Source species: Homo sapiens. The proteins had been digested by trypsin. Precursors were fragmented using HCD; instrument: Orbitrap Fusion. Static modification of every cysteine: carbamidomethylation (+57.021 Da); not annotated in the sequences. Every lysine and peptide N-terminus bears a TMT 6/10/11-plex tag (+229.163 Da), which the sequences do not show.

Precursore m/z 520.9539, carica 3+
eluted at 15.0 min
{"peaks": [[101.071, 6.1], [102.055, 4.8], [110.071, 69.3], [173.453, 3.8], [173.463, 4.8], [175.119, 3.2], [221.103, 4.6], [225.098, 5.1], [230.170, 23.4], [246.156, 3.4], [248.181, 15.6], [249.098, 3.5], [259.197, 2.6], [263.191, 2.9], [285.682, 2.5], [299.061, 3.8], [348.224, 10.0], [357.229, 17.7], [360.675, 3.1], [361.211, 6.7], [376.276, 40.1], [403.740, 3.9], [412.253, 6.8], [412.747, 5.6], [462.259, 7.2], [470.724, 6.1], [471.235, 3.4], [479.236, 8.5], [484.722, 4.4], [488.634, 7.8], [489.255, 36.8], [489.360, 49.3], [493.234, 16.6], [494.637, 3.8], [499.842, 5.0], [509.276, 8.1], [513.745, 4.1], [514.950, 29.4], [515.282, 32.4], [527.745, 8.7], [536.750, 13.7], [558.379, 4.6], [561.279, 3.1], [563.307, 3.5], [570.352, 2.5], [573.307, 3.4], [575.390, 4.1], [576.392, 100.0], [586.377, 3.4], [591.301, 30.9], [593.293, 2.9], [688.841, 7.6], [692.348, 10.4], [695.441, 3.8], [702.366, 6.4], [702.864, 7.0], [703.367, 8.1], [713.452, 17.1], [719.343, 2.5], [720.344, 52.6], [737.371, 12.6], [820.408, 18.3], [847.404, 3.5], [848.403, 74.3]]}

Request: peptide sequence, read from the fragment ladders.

The precursor ion (m/z 520.9539, charge 3+) has a neutral mass of 1559.840 Da.

Beginning at water plus a proton (19.018), read the y ions from the C-terminus:
y1 376.276: +357.258 = K(+229.16)
y2 489.360: +113.084 = L/I
y3 576.392: +87.032 = S
y4 713.452: +137.060 = H
Remaining mass between the last y ion and MH+: 847.40 = an open gap

b series, reading in from the N-terminus, initial value a proton (1.007):
b1 361.211: +360.204 = M with the terminal +229.16
b2 462.259: +101.048 = T
b3 591.301: +129.042 = E
b4 720.344: +129.043 = E
b5 848.403: +128.059 = Q

MTEEQHSLK matches; calculated mass 1559.838 Da. The mass differences alone cannot distinguish L from I.

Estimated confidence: 99%
Marked peaks:
  376.28 y1+
  489.36 y2+
  576.39 y3+
  713.45 y4+
  357.23 y4++
  361.21 b1+
  462.26 b2+
  591.30 b3+
  720.34 b4+
  848.40 b5+
  493.23 b6++
  536.75 b7++
  593.29 b8++
  558.38 y3-H2O+
  695.44 y4-H2O+
  348.22 y4-H2O++
  412.25 y5-H2O++
  412.75 y5-NH3++
  484.72 b6-NH3++
  527.75 b7-H2O++
  563.31 a3+
  692.35 a4+
  820.41 a5+
  514.95 p-H2O+++
  515.28 p-NH3+++
  225.10 internal HS
  101.07 Imm-Q
  102.06 Imm-E
  110.07 Imm-H
  230.17 whole tag